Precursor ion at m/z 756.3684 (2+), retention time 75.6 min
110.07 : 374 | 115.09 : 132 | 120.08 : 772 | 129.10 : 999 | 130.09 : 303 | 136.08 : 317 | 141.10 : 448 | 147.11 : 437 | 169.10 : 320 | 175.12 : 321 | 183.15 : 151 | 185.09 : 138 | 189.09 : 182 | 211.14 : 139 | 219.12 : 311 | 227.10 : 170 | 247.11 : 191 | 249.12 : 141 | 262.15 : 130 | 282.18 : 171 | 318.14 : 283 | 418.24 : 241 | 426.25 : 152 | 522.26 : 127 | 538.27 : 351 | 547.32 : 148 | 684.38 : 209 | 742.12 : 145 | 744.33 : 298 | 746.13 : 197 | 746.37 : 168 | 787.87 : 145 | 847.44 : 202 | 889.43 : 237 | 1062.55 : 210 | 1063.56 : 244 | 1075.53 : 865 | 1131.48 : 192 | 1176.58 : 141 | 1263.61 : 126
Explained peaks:
mz,ion
175.12,y1
262.15,y2
547.32,y5
684.38,y6
847.44,y7
1075.53,y9
538.27,y9(2+)
1176.58,y10
189.09,b2
318.14,b3-H2O
110.07,imm(H)
120.08,imm(F)
136.08,imm(Y)
Proposed peptides:
1. TSFTPMYHAITSR: almost certain
Calculated mass: 1510.7238 Da; Error: -1.1 ppm; Stretches of unproven order: T1-S2, P5-M6, A9-T11

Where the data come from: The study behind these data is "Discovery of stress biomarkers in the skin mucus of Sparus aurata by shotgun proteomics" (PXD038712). The sample under study is from Sparus aurata. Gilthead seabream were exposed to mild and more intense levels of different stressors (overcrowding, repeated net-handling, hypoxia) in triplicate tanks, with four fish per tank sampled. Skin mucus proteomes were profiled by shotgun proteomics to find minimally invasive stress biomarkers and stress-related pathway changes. Recorded for this sample: material: skin mucus; treatment: hypoxia. Peptides were produced with trypsin as the protease. The spectra were recorded on Q Exactive.